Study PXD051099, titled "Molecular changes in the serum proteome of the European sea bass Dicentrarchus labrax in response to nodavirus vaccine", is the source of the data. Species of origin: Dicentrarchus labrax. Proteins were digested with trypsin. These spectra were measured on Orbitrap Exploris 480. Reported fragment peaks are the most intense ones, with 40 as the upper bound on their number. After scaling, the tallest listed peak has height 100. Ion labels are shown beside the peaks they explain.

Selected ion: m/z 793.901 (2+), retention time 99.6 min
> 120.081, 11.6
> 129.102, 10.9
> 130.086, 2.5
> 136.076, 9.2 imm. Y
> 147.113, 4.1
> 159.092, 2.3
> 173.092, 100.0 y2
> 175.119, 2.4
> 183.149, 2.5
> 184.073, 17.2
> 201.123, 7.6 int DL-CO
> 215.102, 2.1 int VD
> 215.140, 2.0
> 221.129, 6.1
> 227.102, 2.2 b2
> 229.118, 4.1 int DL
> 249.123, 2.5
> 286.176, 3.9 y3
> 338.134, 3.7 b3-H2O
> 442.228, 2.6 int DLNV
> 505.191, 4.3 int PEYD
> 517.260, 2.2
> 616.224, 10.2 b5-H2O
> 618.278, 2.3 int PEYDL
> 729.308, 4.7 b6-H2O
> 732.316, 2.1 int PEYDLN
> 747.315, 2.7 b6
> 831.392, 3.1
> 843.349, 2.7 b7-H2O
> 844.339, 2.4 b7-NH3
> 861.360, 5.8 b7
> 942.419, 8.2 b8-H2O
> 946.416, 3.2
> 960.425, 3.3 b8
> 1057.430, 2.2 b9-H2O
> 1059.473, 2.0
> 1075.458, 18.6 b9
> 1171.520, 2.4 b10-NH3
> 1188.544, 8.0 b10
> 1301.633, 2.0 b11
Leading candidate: EPEYDLNVDILLPG
Conf.: 0.99
Competing matches: none close
Mods: none; Molecular formula: C72H111N15O25; Calculated mass: 1585.7876 Da; Explained intensity: 74%; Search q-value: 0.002; Source protein: NTR domain-containing protein (A0A8C4F0G1); Protein's organism: Dicentrarchus labrax; Neutral mass: 1585.787 Da; Cleavage: one end was not made by the enzyme